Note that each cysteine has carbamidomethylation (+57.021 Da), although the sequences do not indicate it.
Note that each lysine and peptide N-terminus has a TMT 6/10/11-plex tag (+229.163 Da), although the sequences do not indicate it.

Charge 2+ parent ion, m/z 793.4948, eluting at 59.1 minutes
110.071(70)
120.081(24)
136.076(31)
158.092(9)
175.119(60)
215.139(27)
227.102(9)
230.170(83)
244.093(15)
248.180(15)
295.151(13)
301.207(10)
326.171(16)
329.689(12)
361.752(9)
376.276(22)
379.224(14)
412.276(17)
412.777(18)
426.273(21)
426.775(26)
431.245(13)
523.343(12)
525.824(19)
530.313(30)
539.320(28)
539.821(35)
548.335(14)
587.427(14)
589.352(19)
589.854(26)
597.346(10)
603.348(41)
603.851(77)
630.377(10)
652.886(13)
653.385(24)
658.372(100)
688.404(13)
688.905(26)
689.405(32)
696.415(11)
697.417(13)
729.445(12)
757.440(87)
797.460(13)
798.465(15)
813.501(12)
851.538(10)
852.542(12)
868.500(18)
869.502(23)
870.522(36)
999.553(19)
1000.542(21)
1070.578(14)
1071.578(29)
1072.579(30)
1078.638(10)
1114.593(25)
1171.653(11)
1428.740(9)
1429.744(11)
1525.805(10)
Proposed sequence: ALTGGIAHLFK
Assignment confidence: good, 90%
Lower-ranked matches: nothing close
Modified residues: only the fixed ones | Elemental formula: C69[13C]8H126N16[15N]2O17 | Calculated monoisotopic mass: 1584.9757 Da | Precursor error: -0.4 ppm | Backbone bonds with an ion: 4 of 10 | From protein: Dihydrolipoyl dehydrogenase, mitochondrial (Dld, O08749) | Taxon: Mus musculus | Measured neutral mass: 1584.975 Da | Residues whose order the peaks leave open: L2-A7, H8-L9
Assignments: H immonium (110.071); F immonium (120.081); whole tag (230.170); b1 (301.207); y1 (376.276); y2 (523.343); b7 (813.501)

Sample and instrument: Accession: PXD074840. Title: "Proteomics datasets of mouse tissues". The sample originates from Mus musculus. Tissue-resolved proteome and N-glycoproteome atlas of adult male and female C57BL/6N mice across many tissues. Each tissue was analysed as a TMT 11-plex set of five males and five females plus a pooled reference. Recorded for this sample: strain: C57BL/6N; sex: male and female mixed in TMT set. Digestion was done with trypsin. The peptide ions were fragmented by HCD; the mass spectrometer was Orbitrap Exploris 240.